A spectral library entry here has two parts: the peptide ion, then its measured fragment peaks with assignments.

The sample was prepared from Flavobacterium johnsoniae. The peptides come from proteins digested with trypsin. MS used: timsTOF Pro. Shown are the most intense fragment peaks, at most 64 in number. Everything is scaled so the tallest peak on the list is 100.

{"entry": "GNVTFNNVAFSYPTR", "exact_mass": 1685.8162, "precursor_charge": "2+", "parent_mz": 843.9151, "mz_array": [286.108, 295.121, 311.136, 311.188, 327.162, 337.145, 343.126, 344.188, 354.175, 361.209, 372.183, 373.217, 380.190, 424.178, 478.258, 501.256, 517.268, 536.285, 585.795, 587.252, 617.292, 623.309, 624.322, 640.319, 650.207, 659.286, 680.339, 700.342, 701.297, 701.331, 708.846, 709.848, 714.886, 758.380, 770.384, 770.902, 791.353, 811.362, 820.899, 822.361, 823.395, 829.378, 833.922, 835.411, 841.423, 917.440, 925.460, 937.465, 938.110, 940.494, 965.988, 1017.649, 1027.838, 1028.513, 1047.492, 1054.530, 1153.569, 1168.573, 1169.591, 1273.036, 1315.642, 1417.706, 1686.813, 1689.786], "intensity_array": [8, 11, 13, 8, 8, 16, 8, 7, 10, 8, 14, 37, 11, 8, 10, 13, 9, 24, 10, 8, 17, 29, 25, 8, 19, 7, 11, 12, 8, 7, 12, 16, 8, 11, 34, 8, 7, 20, 8, 7, 11, 7, 8, 24, 100, 14, 11, 9, 10, 34, 9, 10, 9, 9, 11, 39, 9, 35, 15, 9, 21, 23, 49, 18], "label": ["", "", "", "", "", "", "", "", "b4-H2O", "", "b4", "y3", "", "", "", "", "", "y4", "", "", "", "y5", "", "", "", "", "", "y12-NH3++", "", "", "y12++", "", "", "y13++", "y6", "", "", "", "", "", "y7-H2O", "b8-NH3", "", "precursor-NH3++", "y7", "b9", "", "", "", "y8", "", "", "", "", "b10-NH3", "y9", "", "y10", "", "", "y11", "", "precursor", ""]}
Confidence: 99%

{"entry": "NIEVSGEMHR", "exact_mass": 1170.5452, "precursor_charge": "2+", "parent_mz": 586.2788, "mz_array": [200.135, 231.096, 243.131, 244.137, 244.944, 248.269, 278.124, 293.104, 295.127, 295.151, 307.098, 312.178, 340.158, 352.190, 357.178, 408.185, 438.238, 444.205, 446.207, 456.231, 463.517, 464.213, 472.720, 485.150, 506.228, 514.211, 529.254, 530.260, 532.267, 534.754, 547.262, 564.284, 569.268, 571.337, 577.770, 592.313, 629.274, 630.206, 631.279, 642.348, 698.287, 716.293, 716.317, 718.319, 723.405, 780.353, 784.898, 793.368, 799.351, 815.384, 826.362, 887.456, 912.485, 926.415, 927.420, 944.377, 944.422, 965.477], "intensity_array": [14, 10, 3, 9, 2, 4, 10, 7, 15, 5, 9, 8, 7, 8, 13, 4, 5, 6, 8, 18, 2, 7, 11, 6, 4, 8, 10, 11, 7, 11, 11, 7, 10, 1, 7, 8, 28, 6, 8, 7, 12, 8, 53, 23, 6, 4, 2, 8, 5, 76, 6, 3, 3, 10, 21, 5, 100, 2], "label": ["a2", "", "", "", "", "", "", "", "", "y2-NH3", "", "y2", "", "", "b3", "", "b4-H2O", "", "", "", "", "", "y8++", "", "", "", "y9++", "", "", "", "", "", "", "", "precursor-NH3++", "", "y5", "", "", "", "", "", "y6", "", "", "", "", "", "", "y7", "", "", "", "y8-H2O", "", "", "y8", ""]}
Confidence: 99%

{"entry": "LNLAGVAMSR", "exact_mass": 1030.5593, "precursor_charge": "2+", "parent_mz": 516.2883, "mz_array": [323.213, 341.219, 367.806, 390.190, 412.257, 424.256, 464.225, 564.303, 589.307, 604.289, 620.316, 622.338, 623.039, 690.982, 691.360, 692.798, 693.359, 694.362, 804.194, 804.445, 805.441, 807.435, 815.428, 918.485, 919.454, 929.453, 930.453], "intensity_array": [17, 17, 11, 12, 26, 8, 27, 10, 8, 11, 100, 20, 3, 6, 97, 5, 19, 20, 4, 13, 42, 10, 6, 21, 22, 7, 11], "label": ["b3-H2O", "b3", "", "", "b4", "", "y4", "", "", "", "y6", "", "", "", "y7", "", "", "", "", "y8", "", "", "", "y9", "", "", ""]}
Confidence: 99%

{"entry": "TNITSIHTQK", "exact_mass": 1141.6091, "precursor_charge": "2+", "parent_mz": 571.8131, "mz_array": [216.096, 230.111, 301.189, 329.176, 339.180, 355.165, 376.219, 426.193, 430.230, 439.233, 447.251, 482.232, 495.272, 513.281, 517.499, 521.291, 527.274, 534.297, 540.279, 541.270, 541.285, 554.297, 557.654, 562.800, 626.357, 634.307, 653.359, 668.328, 685.366, 695.385, 696.772, 713.393, 714.399, 716.882, 761.426, 780.415, 781.429, 782.425, 796.425, 796.457, 814.441, 814.501, 836.420, 851.449, 908.419, 927.523, 928.498, 945.453, 962.492, 1008.496, 1041.555, 1052.531, 1053.558, 1142.607], "intensity_array": [26, 14, 2, 4, 11, 5, 19, 6, 7, 9, 12, 7, 4, 30, 2, 7, 10, 9, 5, 2, 6, 4, 4, 11, 8, 4, 8, 14, 5, 8, 2, 16, 28, 2, 6, 5, 4, 9, 12, 2, 100, 2, 6, 5, 4, 32, 7, 7, 8, 6, 6, 7, 4, 43], "label": ["b2", "int. TQ", "a3", "b3", "", "", "y3", "", "b4", "", "", "", "y4-H2O", "y4", "", "y9++", "", "", "", "", "", "", "", "precursor-H2O++", "y5", "", "", "", "", "y6-H2O", "", "y6", "", "", "", "", "", "", "y7-H2O", "", "y7", "", "", "", "", "y8", "", "", "", "", "y9", "", "", "precursor"]}
Confidence: 99%

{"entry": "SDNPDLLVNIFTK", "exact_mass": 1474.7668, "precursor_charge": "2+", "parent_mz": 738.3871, "mz_array": [250.081, 272.086, 273.155, 278.111, 318.095, 325.986, 351.132, 371.191, 374.131, 395.227, 450.270, 478.265, 489.299, 498.738, 536.242, 536.268, 540.257, 566.265, 567.788, 580.838, 581.341, 591.323, 596.274, 608.828, 615.261, 620.334, 622.359, 625.809, 635.839, 637.353, 645.848, 657.336, 660.816, 675.358, 683.034, 695.397, 710.340, 719.326, 720.868, 721.375, 721.418, 729.380, 731.883, 740.412, 772.408, 775.349, 812.488, 834.514, 902.539, 909.447, 913.413, 924.473, 949.615, 969.989, 976.529, 987.454, 999.511, 999.544, 1050.553, 1053.553, 1098.596, 1142.521, 1159.674, 1474.742], "intensity_array": [10, 8, 9, 15, 12, 14, 11, 11, 8, 12, 8, 15, 9, 12, 13, 9, 9, 10, 13, 14, 20, 15, 11, 7, 8, 8, 27, 10, 14, 23, 9, 10, 8, 11, 14, 8, 14, 8, 10, 11, 61, 29, 13, 11, 15, 9, 11, 11, 10, 11, 8, 10, 9, 9, 8, 19, 13, 9, 8, 8, 9, 10, 29, 100], "label": ["", "", "", "", "", "", "", "", "", "y3", "", "", "", "", "", "", "", "", "", "", "", "", "", "", "", "", "y5", "", "", "y11++", "", "", "", "", "", "", "", "", "", "", "y6", "precursor-H2O++", "", "", "", "", "", "y7", "", "", "", "", "", "", "", "", "", "", "", "", "", "", "y10", ""]}
Confidence: 99%